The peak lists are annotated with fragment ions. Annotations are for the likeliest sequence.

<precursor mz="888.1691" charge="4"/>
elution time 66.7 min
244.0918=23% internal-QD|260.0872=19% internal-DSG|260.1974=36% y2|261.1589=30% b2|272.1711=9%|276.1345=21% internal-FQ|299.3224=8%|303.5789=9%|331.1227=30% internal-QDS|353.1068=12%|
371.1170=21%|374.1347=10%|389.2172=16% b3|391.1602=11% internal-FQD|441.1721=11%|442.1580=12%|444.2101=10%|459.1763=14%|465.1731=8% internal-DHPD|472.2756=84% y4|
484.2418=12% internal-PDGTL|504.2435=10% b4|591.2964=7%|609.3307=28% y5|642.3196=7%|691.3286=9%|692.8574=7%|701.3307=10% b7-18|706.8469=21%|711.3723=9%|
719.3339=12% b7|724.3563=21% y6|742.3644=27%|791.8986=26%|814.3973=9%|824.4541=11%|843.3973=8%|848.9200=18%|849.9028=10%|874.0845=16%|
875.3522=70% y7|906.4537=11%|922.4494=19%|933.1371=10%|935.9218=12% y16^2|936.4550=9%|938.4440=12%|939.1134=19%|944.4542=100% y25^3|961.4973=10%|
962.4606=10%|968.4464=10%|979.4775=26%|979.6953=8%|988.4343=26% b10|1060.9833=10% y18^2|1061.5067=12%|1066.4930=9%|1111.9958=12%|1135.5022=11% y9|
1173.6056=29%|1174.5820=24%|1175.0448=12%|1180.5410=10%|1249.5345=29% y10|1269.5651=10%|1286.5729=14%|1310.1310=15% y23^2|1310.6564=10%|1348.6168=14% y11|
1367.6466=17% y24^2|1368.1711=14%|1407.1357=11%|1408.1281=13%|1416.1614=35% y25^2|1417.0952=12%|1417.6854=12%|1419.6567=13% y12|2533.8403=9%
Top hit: LFQDSGAPDGTLNIIHGQHEAVNFIC(+47.98)DHPDIK
Reliability: 0.90
Mods: trioxidation on C26
Error: -4.4 ppm
Matched intensity: 52%
Bond coverage: 18 of 31
Order not shown by the fragments: L1-F2, S5-A7, T11-I14, I15-H16, G17-E20, F24-I25, P29-D30, I31-K32

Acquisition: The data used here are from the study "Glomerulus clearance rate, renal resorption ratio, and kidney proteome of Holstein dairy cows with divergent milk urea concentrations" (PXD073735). Biological source: Bos taurus. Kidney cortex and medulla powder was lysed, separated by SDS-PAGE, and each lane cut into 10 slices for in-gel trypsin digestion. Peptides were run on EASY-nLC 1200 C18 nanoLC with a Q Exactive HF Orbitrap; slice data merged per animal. The sample: strain: German Holstein; material: kidney cortex and medulla; medium: total mixed ration, 15% crude protein. Protease for the digest: trypsin. Data acquired on Q Exactive HF.